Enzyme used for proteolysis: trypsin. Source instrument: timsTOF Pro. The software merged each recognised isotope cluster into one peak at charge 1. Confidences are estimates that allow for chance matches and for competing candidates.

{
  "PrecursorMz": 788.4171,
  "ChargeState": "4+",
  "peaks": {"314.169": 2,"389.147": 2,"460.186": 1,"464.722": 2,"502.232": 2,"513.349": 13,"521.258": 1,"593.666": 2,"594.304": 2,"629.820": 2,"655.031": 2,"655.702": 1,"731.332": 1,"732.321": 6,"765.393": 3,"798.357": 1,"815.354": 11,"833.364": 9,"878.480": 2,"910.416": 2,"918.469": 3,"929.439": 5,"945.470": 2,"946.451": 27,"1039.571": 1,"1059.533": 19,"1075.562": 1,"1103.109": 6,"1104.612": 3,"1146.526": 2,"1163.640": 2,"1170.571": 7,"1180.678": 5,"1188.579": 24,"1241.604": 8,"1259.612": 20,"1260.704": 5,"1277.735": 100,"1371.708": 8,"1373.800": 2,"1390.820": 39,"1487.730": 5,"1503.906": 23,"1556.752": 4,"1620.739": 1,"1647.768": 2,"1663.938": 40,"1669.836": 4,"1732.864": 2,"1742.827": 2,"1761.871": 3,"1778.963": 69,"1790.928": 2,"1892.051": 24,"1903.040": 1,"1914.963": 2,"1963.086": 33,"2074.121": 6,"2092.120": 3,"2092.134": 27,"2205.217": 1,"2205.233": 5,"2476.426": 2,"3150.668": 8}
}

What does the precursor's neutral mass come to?
Neutral mass: 3149.639 Da; formula: (m/z − 1.00728) × 4.

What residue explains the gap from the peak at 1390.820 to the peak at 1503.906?
For a gap of 113.086, the match is leucine or isoleucine (L/I), with residue mass 113.084.

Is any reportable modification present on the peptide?
Yes. Reportable: deamidation on N4 and carbamidomethylation on C16.

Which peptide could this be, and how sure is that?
{"KDGN[+0.9840]ASGTTLLEALDC[+57.0215]ILPPTRPTDKPLR": "85%"}

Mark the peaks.
513.349 is y4 | 1180.678 is y10 | 1277.735 is y11 | 1390.820 is y12 | 1503.906 is y13 | 1663.938 is y14 | 1778.963 is y15 | 593.666 is y15^3 | 1892.051 is y16 | 1963.086 is y17 | 655.031 is y17^3 | 2092.120 is y18 | 2205.217 is y19 | 1103.109 is y19^2 | 1260.704 is y22^2 | 732.321 is b8 | 833.364 is b9 | 946.451 is b10 | 1059.533 is b11 | 1188.579 is b12 | 1259.612 is b13 | 1487.730 is b15 | 1647.768 is b16 | 1373.800 is y12-17 | 2074.121 is y18-18 | 815.354 is b9-18 | 464.722 is b10-18^2 | 1170.571 is b12-18 | 1241.604 is b13-18 | 1742.827 is b17-18 | 3150.668 is parent | 314.169 is internal-LEA | 460.186 is internal-ALDC[+57.0215] | 502.232 is internal-LDC[+57.0215]I